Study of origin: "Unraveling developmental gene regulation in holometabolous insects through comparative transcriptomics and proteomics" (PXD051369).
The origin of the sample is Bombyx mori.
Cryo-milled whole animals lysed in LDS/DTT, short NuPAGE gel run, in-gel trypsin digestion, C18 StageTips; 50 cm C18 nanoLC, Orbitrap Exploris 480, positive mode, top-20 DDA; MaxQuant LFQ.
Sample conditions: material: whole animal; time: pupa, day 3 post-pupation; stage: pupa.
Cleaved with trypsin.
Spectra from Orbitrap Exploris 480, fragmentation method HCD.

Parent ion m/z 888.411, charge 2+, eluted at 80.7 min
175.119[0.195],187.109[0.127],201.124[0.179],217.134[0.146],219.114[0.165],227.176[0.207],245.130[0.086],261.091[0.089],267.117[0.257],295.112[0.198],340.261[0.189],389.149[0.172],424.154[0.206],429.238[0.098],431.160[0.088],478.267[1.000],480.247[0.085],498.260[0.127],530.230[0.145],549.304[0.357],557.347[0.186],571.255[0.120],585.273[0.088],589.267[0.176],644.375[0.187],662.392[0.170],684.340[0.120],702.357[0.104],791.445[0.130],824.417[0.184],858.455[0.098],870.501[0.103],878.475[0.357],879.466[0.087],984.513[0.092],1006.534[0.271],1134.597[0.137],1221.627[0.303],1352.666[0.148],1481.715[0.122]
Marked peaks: 175.119 is y1, 557.347 is y5, 644.375 is y6, 791.445 is y7, 878.475 is y8, 1006.534 is y9, 1134.597 is y10, 1221.627 is y11, 1352.666 is y12, 1481.715 is y13, 295.112 is b2, 424.154 is b3, 267.117 is a2
Interpretation: YMEMSQQSFSPITAR (confidence 99%)
Elemental formula: C76H118N20O25S2
Explained intensity: 37%
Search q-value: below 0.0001
Stretches of unproven order: Y1-M2, P11-A14